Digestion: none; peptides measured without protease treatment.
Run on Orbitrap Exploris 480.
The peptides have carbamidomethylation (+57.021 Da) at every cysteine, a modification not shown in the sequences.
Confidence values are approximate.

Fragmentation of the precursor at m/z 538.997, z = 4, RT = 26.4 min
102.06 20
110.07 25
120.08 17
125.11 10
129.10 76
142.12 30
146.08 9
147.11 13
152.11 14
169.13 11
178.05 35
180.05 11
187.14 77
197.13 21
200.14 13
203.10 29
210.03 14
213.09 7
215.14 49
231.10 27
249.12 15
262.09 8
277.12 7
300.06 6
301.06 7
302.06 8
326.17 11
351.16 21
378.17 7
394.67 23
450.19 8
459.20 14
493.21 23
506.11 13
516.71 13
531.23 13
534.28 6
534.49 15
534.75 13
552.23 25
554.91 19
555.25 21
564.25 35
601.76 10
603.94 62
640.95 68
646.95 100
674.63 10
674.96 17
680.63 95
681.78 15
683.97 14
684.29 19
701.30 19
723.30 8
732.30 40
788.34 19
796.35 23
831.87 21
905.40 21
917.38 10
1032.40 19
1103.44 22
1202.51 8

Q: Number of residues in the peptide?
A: 19 amino acid residues.

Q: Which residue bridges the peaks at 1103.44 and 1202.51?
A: Between the peaks lies a gap of 99.07, matching valine (V), for which the residue mass is 99.07.

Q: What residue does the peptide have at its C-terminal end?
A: Lysine, K.

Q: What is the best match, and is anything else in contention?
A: LTEFAKTCVADESHAGCEK
ID confidence: near certain

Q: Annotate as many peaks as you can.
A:
  102.06 imm. E
  110.07 imm. H
  120.08 imm. F
  129.10 y1-H2O
  147.11 y1
  187.14 a2
  197.13 b2-H2O
  200.14 internal-AK
  203.10 internal-TE-CO
  213.09 internal-TE-H2O
  215.14 b2
  231.10 internal-TE
  249.12 internal-EF-CO
  262.09 internal-TC
  277.12 internal-EF
  326.17 b3-H2O
  351.16 y6++
  378.17 internal-TEF
  394.67 y7++
  450.19 y8-H2O++
  459.20 y8++
  493.21 y4
  516.71 y9++
  531.23 y14+++
  534.49 precursor-H2O++++
  534.75 precursor-H2O++++ isotope
  552.23 y10++
  554.91 y15+++
  555.25 y15+++ isotope
  564.25 y5
  601.76 y11++
  603.94 y16+++
  646.95 y17+++
  680.63 y18+++
  681.78 y12++
  701.30 y6
  732.30 y13++
  788.34 y7
  796.35 y14++
  831.87 y15++
  905.40 y16++
  917.38 y8
  1032.40 y9
  1103.44 y10
  1202.51 y11

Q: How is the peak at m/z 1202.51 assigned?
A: Assignment for m/z 1202.51: y11, i.e. the last 11 residues (VADESHAGCEK), charge 1+.

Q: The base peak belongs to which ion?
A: That's y17+++ at m/z 646.95, in other words the last 17 residues (EFAKTCVADESHAGCEK), charge 3+.